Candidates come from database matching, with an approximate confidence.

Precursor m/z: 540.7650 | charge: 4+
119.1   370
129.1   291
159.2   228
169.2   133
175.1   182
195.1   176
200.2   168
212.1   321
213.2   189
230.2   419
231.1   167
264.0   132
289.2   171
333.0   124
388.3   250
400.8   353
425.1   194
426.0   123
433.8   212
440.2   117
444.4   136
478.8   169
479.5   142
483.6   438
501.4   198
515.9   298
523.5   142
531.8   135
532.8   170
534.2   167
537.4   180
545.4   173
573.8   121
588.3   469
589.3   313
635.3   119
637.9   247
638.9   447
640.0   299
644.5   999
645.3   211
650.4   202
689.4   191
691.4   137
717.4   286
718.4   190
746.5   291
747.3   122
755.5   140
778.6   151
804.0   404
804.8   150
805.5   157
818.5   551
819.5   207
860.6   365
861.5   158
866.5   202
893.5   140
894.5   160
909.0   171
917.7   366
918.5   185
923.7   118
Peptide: TQPNLDNCPFHDQPHLKR
How sure: 0.99
PTMs: none
Formula: C93H142N30O28S
Calculated mass: 2159.0331 Da
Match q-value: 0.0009
Protein: Cystatin-C (CST3, P01034)
Taxon: Homo sapiens
Measured neutral mass: 2159.031 Da
Marked peaks:
119.1   370 "unassigned"
129.1   291 "unassigned"
159.2   228 "unassigned"
169.2   133 "unassigned"
175.1   182 "y(1)"
195.1   176 "unassigned"
200.2   168 "unassigned"
212.1   321 "b(2)-18"
213.2   189 "unassigned"
230.2   419 "b(2)"
231.1   167 "unassigned"
264.0   132 "unassigned"
289.2   171 "unassigned"
333.0   124 "unassigned"
388.3   250 "unassigned"
400.8   353 "unassigned"
425.1   194 "unassigned"
426.0   123 "unassigned"
433.8   212 "unassigned"
440.2   117 "unassigned"
444.4   136 "unassigned"
478.8   169 "unassigned"
479.5   142 "unassigned"
483.6   438 "unassigned"
501.4   198 "unassigned"
515.9   298 "y(8)^2"
523.5   142 "unassigned"
531.8   135 "unassigned"
532.8   170 "unassigned"
534.2   167 "unassigned"
537.4   180 "unassigned"
545.4   173 "unassigned"
573.8   121 "unassigned"
588.3   469 "unassigned"
589.3   313 "unassigned"
635.3   119 "unassigned"
637.9   247 "y(10)^2"
638.9   447 "unassigned"
640.0   299 "unassigned"
644.5   999 "y(16)^3"
645.3   211 "unassigned"
650.4   202 "y(5)"
689.4   191 "y(11)^2"
691.4   137 "unassigned"
717.4   286 "unassigned"
718.4   190 "unassigned"
746.5   291 "y(12)^2"
747.3   122 "unassigned"
755.5   140 "unassigned"
778.6   151 "y(6)"
804.0   404 "y(13)^2"
804.8   150 "unassigned"
805.5   157 "unassigned"
818.5   551 "unassigned"
819.5   207 "unassigned"
860.6   365 "y(14)^2"
861.5   158 "unassigned"
866.5   202 "unassigned"
893.5   140 "y(7)"
894.5   160 "unassigned"
909.0   171 "unassigned"
917.7   366 "y(15)^2"
918.5   185 "unassigned"
923.7   118 "unassigned"

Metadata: The biological material was derived from Homo sapiens. Recorded for this sample: material: cerebrospinal fluid. Enzyme used for proteolysis: trypsin. Acquisition details: instrument Orbitrap Fusion Lumos, fragmentation HCD. The fragment scans are low resolution (about ±0.5 m/z).